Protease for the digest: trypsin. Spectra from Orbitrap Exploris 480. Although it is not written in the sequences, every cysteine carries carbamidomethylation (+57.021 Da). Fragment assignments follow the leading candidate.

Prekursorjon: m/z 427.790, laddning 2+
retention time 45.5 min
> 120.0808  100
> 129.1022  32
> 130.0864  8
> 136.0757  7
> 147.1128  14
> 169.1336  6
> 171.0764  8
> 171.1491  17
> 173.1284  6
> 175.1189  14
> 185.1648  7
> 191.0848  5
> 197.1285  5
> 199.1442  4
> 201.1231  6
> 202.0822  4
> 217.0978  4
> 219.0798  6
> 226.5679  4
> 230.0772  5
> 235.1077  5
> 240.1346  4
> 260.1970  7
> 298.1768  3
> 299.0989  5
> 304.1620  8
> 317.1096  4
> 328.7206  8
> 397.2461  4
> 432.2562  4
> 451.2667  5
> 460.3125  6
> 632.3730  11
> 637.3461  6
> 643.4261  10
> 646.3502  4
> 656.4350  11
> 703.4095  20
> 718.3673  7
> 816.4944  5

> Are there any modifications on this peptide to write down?
No modification to report.

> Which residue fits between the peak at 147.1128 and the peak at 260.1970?
Gap: 113.0842 | Match: leucine or isoleucine (L/I) | Residue mass: 113.0841

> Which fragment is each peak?
y1 +K at 147.1128, y2 +L at 260.1970, y4 +TV at 460.3125, y6 +PV at 656.4350, y6++ at 328.7206, b2 +VV at 199.1442, y1-H2O at 129.1022, y1-NH3 at 130.0864, a2 at 171.1491

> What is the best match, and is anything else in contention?
VVPVTVLK
Reliability: 0.98

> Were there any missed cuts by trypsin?
The peptide contains none.

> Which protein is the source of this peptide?
Large ribosomal subunit protein uL3 (rplC, H9UD97), residues 21 to 28.